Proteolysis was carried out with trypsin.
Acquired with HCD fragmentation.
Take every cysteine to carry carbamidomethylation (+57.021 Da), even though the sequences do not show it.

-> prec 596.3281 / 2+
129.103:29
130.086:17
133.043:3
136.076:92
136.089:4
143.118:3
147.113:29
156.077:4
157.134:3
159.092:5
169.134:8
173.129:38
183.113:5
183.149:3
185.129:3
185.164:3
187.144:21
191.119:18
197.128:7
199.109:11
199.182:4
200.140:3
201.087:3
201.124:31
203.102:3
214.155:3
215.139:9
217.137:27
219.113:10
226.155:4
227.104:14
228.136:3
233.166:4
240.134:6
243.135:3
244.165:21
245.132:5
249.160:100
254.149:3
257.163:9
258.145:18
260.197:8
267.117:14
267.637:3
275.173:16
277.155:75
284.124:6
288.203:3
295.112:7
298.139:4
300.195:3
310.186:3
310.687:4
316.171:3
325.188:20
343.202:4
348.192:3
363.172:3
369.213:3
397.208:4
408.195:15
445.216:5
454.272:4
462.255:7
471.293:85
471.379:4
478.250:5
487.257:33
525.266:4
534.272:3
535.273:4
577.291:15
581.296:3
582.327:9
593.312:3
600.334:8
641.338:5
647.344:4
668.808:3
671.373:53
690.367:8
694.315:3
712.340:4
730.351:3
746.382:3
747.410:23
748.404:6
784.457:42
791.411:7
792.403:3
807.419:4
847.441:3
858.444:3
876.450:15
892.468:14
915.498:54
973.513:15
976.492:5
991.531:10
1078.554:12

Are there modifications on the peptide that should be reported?
No, there is none to report.

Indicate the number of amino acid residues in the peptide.
A total of 10 residues.

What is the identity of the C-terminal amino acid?
K, that is, lysine.

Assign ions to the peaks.
y1 +K = 147.113; y2 +Q = 275.173; y4 +PV = 471.293; y5 +E = 600.334; y6 +A = 671.373; y7 +I = 784.457; y8 +M = 915.498; y9 +Y = 1078.554; b2 +IY = 277.155; b3 +M = 408.195; y1-H2O = 129.103; y1-NH3 = 130.086; y2-H2O = 257.163; y2-NH3 = 258.145; y5-H2O = 582.327; a2 = 249.160; int. IA-CO = 157.134; int. PV-CO = 169.134; int. IA = 185.129; int. PV = 197.128; int. EP-CO = 199.109; int. VQ-CO = 200.140; int. AE = 201.087; int. MI-CO = 217.137; int. EP = 227.104; int. VQ = 228.136; int. MI = 245.132; int. YM-CO = 267.117; int. YM = 295.112; int. AEP = 298.139; int. MIA = 316.171; int. PVQ = 325.188; int. AEPV = 397.208; imm(Y) = 136.076

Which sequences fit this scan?
IYMIAEPVQK
Confidence in the match: 99%
Also possible: none

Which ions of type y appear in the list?
y1, y2, y4, y5, y6, y7, y8 and y9.

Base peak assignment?
The signal at m/z 249.160 is annotated a2: the first 2 residues (IY), charge 1+, minus CO.

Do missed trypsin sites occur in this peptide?
Count: 0.